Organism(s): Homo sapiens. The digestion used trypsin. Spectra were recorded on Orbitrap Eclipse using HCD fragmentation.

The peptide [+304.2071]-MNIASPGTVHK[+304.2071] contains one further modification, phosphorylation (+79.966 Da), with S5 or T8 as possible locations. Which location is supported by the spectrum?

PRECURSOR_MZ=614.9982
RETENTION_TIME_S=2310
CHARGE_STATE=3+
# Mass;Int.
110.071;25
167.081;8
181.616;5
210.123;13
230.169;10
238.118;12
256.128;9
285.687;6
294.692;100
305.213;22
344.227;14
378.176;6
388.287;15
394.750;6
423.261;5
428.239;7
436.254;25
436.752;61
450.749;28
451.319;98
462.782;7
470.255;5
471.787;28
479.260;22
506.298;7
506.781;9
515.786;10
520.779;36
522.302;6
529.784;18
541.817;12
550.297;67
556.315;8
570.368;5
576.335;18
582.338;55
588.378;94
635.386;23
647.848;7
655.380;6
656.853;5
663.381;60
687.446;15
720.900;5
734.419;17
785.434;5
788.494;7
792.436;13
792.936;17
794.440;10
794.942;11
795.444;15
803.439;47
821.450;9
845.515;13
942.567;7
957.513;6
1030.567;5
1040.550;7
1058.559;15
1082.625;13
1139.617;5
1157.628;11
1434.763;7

site: S5 | peptide: [+304.2071]-MNIAS[+79.9663]PGTVHK[+304.2071]. The modification must be on S5, not on T8, to fit y6++ at 471.787, y5 at 845.515 and y6 at 942.567.

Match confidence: 99%
Peak annotations:
- y1, 451.319
- y2, 588.378
- y2++, 294.692
- y3, 687.446
- y3++, 344.227
- y4, 788.494
- y4++, 394.750
- y5, 845.515
- y5++, 423.261
- y6, 942.567
- y6++, 471.787
- b1, 436.254
- b2, 550.297
- b3, 663.381
- b4, 734.419
- y2-H2O, 570.368
- y6-H2O++, 462.782
- y7-H3PO4++, 506.298
- y8-H3PO4, 1082.625
- y8-H3PO4++, 541.817
- y10-H3PO4++, 655.380
- b5-H3PO4, 803.439
- b7-H3PO4, 957.513
- b8-H3PO4, 1058.559
- b9-H3PO4, 1157.628
- b10-H3PO4++, 647.848
- a2, 522.302
- a3, 635.386
- parent-H3PO4+++, 582.338
- internal-PGT-H2O, 238.118
- internal-PGT, 256.128
- immonium H, 110.071
- cleaved tag, 305.213